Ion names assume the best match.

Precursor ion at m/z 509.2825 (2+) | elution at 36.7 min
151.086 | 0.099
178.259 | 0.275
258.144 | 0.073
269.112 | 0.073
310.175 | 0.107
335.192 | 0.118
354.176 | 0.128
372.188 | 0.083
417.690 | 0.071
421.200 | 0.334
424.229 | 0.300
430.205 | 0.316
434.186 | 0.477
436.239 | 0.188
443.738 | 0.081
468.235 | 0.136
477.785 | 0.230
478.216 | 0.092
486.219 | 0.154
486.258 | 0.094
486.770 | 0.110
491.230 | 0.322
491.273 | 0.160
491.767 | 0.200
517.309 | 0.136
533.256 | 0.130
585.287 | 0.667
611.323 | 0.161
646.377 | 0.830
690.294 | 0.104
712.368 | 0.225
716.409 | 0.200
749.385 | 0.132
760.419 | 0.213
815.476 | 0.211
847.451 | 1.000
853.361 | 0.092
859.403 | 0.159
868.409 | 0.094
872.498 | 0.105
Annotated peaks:
- 335.192: y3
- 436.239: y4
- 646.377: y6
- 760.419: y7
- 847.451: y8
- 424.229: y8²⁺
- 258.144: b3
- 372.188: b4
- 354.176: b4-H2O
Putative peptide: GISNPITTSK, probability 0.99
Elemental formula: C43H76N12O16; Calculated mass: 1016.5502 Da; Mass error: +0.2 ppm; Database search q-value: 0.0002; Measured neutral mass: 1016.550 Da; Residues whose order the peaks leave open: G1-I2, P5-I6, T8-K10

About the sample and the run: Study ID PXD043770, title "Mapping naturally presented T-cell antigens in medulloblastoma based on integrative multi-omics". The sample under study is from Homo sapiens. Sample details: material: brain tumor tissue; clinical group: medulloblastoma; extract: HLA class I immunoprecipitation (W6/32). The experiment did not involve protease digestion of the sample. The instrument was Orbitrap Fusion Lumos, and the fragmentation method was CID.